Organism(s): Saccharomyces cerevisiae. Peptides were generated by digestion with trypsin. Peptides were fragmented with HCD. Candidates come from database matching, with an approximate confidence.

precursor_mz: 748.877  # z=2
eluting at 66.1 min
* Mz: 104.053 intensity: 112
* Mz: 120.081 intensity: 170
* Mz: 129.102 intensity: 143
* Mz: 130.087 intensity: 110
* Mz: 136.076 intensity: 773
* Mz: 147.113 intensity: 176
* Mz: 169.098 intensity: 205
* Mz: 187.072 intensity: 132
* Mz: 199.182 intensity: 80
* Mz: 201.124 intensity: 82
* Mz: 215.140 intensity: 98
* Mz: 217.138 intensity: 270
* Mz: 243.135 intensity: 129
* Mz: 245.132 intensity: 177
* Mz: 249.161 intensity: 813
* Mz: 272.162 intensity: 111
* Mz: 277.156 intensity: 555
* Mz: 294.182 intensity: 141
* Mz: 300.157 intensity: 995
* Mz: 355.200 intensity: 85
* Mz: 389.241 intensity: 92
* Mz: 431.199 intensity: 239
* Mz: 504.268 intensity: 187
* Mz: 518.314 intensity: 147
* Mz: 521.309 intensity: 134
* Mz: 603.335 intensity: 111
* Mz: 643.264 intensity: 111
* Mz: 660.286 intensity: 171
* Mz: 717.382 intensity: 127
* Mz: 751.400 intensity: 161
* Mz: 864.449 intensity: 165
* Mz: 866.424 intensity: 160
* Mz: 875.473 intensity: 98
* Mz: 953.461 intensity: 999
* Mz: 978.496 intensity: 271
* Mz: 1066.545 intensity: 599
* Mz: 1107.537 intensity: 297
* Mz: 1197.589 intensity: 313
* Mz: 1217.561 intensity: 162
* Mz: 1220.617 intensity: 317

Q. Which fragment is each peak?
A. 147.113 y1, 294.182 y2, 521.309 y4, 751.400 y6, 866.424 y7, 953.461 y8, 1066.545 y9, 1197.589 y10, 187.072 b2, 300.157 b3, 431.199 b4, 129.102 y1-H2O, 130.087 y1-NH3, 277.156 y2-NH3, 272.162 a3, 201.124 int. IS, 217.138 int. IM-CO, 245.132 int. IM, 104.053 immonium M, 120.081 immonium F

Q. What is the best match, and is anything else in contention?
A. ADIMISDTENLFK (good)

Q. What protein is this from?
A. Iron-sulfur cluster biogenesis chaperone, mitochondrial (SSQ1, Q05931), residues 575 to 587.

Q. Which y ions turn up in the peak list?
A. y1, y2, y4, y6, y7, y8, y9 and y10.